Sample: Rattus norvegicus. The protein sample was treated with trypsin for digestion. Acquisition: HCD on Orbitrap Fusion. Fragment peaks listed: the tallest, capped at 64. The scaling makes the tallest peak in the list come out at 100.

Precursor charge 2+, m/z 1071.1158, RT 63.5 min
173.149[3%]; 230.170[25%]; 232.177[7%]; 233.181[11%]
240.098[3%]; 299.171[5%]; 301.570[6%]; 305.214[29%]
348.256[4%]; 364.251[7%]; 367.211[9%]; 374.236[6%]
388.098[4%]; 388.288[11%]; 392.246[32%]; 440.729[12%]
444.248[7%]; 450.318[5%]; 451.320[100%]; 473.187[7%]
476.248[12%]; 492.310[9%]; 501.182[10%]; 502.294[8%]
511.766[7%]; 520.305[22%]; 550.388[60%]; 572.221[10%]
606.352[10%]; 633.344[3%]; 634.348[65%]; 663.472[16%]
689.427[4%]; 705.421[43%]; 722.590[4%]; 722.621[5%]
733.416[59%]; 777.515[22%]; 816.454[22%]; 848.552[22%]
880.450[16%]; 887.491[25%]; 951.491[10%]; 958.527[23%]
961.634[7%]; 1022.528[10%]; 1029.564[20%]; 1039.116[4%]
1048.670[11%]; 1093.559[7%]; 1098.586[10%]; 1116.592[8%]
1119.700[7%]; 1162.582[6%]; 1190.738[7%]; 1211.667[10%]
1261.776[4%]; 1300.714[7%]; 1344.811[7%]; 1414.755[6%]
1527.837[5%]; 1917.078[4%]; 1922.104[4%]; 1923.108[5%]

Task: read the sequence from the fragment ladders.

Since the precursor at m/z 1071.1158 has charge 2+, its neutral mass is 2140.217 Da.

y ions, from the C-terminus, starting at water plus a proton (19.018):
y1 451.320: +432.302 = K(+304.21)
y2 550.388: +99.068 = V
y3 663.472: +113.084 = L/I
y4 777.515: +114.043 = N
y5 848.552: +71.037 = A
y6 961.634: +113.082 = L/I
y7 1048.670: +87.036 = S
y8 1119.700: +71.030 = A
y9 1190.738: +71.038 = A
y10 1261.776: +71.038 = A
Subtracting the last y ion from MH+: 879.45 = a gap of unknown composition

b ions: N-terminus first, starting mass one proton (1.007):
b1 392.246: +391.239 = S with the terminal +304.21
b2 520.305: +128.059 = Q
b3 634.348: +114.043 = N
b4 733.416: +99.068 = V
b5 880.450: +147.034 = M(+15.99)
b6 951.491: +71.041 = A
b7 1022.528: +71.037 = A
b8 1093.559: +71.031 = A

The sequence assigned to this spectrum is [TMTpro]-SQNVM[Oxidation]AAASIANIVK[TMTpro], and its computed mass is 2140.217 Da. The ladders do not distinguish L from I.

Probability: 0.99
Peak assignments: {"299.171": "internal IAN", "305.214": "tag ion", "364.251": "a1", "392.246": "b1", "451.320": "y1", "492.310": "a2", "502.294": "b2-18", "520.305": "b2", "550.388": "y2", "606.352": "a3", "634.348": "b3", "663.472": "y3", "705.421": "a4", "733.416": "b4", "777.515": "y4", "816.454": "b5-64", "848.552": "y5", "880.450": "b5", "887.491": "b6-64", "951.491": "b6", "958.527": "b7-64", "961.634": "y6", "1022.528": "b7", "1029.564": "b8-64", "1039.116": "parent-64^2", "1048.670": "y7", "1093.559": "b8", "1116.592": "b9-64", "1119.700": "y8", "1162.582": "b9-18", "1190.738": "y9", "1261.776": "y10", "1300.714": "b11-64", "1344.811": "y11-64", "1414.755": "b12-64", "1527.837": "b13-64"}